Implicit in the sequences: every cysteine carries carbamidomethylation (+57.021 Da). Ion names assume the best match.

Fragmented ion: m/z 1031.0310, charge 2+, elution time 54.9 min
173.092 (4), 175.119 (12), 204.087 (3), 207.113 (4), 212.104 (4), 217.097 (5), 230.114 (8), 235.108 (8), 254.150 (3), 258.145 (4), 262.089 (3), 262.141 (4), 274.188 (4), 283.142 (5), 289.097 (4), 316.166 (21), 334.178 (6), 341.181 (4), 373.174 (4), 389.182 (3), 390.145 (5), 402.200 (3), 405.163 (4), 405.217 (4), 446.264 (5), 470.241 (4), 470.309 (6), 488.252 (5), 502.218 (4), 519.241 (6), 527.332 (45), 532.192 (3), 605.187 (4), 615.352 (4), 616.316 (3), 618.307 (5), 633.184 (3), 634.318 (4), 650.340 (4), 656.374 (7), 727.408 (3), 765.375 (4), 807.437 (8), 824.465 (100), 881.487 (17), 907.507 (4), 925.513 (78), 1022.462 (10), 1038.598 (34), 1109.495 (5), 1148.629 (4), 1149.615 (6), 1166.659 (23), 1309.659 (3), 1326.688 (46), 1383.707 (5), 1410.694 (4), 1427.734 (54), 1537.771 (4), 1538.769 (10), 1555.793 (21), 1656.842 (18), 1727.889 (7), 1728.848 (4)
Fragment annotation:
* 175.119 = y1+ +R
* 274.188 = y2+ +V
* 470.309 = y4+ +PV
* 527.332 = y5+ +G
* 656.374 = y6+ +E
* 727.408 = y7+ +A
* 824.465 = y8+ +P
* 925.513 = y9+ +T
* 1038.598 = y10+ +I
* 1166.659 = y11+ +Q
* 1326.688 = y12+ +C
* 1427.734 = y13+ +T
* 1555.793 = y14+ +Q
* 1656.842 = y15+ +T
* 1727.889 = y16+ +A
* 235.108 = b2+ +FS
* 334.178 = b3+ +V
* 405.217 = b4+ +A
* 634.318 = b6+ +TQ
* 807.437 = y8-NH3+
* 907.507 = y9-H2O+
* 1309.659 = y12-NH3+
* 1410.694 = y13-NH3+
* 1537.771 = y14-H2O+
* 1538.769 = y14-NH3+
* 217.097 = b2-H2O+
* 316.166 = b3-H2O+
* 488.252 = b5-H2O+
* 616.316 = b6-H2O+
* 207.113 = a2+
* 173.092 = int(AT)
* 212.104 = int(TQ-H2O)
* 230.114 = int(TQ)
* 254.150 = int(GPV)
* 258.145 = int(SVA)
* 262.089 = int(TC)
* 289.097 = int(CQ)
* 390.145 = int(QTC)
* 402.200 = int(ATQT)
Proposed sequence: FSVATQTCQITPAEGPVVR, probability 99%
Modified residues: only the fixed ones
Monoisotopic mass: 2060.0361 Da
Mass error: +5.5 ppm
Explained intensity: 83%
Backbone bonds with an ion: 16 of 18
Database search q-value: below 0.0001
Neutral mass: 2060.047 Da
Order not fixed by the main ion series: F1-S2, P16-V17

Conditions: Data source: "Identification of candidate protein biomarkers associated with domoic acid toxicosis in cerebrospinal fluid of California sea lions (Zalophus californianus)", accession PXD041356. organism=Zalophus californianus. The sample was digested using trypsin. Instrument used: Orbitrap Fusion Lumos.